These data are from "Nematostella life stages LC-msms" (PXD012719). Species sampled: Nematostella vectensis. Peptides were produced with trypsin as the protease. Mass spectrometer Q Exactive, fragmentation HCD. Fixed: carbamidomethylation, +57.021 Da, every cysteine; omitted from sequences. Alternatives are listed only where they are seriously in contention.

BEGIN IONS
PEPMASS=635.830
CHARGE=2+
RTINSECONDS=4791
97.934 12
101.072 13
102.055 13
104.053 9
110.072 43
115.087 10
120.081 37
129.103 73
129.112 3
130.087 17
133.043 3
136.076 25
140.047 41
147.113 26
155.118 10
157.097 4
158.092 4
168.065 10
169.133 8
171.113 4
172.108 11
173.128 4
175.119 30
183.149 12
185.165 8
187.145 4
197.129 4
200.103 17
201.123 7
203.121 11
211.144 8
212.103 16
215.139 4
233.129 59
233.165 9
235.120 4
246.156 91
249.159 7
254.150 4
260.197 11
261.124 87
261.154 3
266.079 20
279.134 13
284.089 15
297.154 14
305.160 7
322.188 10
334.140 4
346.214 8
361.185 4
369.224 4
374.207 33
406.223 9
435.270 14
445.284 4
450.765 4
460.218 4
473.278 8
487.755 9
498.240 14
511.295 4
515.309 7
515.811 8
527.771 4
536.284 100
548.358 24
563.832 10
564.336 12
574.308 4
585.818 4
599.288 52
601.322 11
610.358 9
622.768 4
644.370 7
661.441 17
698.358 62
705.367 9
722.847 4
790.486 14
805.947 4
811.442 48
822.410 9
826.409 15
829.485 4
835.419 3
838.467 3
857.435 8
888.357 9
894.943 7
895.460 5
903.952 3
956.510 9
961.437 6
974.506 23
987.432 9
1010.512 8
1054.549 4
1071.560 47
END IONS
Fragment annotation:
m/z 175.119: y1+ +R
m/z 246.156: y2+ +A
m/z 361.185: y3+ +D
m/z 498.240: y4+ +H
m/z 599.288: y5+ +T
m/z 698.358: y6+ +V
m/z 811.442: y7+ +I
m/z 406.223: y7++
m/z 974.506: y8+ +Y
m/z 487.755: y8++
m/z 1071.560: y9+ +P
m/z 536.284: y9++
m/z 585.818: y10++ +V
m/z 200.103: b2+ +(carb)-GV
m/z 297.154: b3+ +P
m/z 460.218: b4+ +Y
m/z 158.092: y1-NH3+
m/z 527.771: y9-NH3++
m/z 172.108: a2+
m/z 169.133: VP-CO internal
m/z 173.128: VT-CO internal
m/z 197.129: VP internal
m/z 201.123: VT internal
m/z 233.129: PY-CO internal
m/z 261.124: PY internal
m/z 374.207: PYI internal
m/z 473.278: VPYI internal
m/z 110.072: imm(H)
m/z 129.112: imm(R)
m/z 136.076: imm(Y)
Assignment: (carb)-GVPYIVTHDAR
Confidence: 0.80
Precursor neutral mass: 1269.645 Da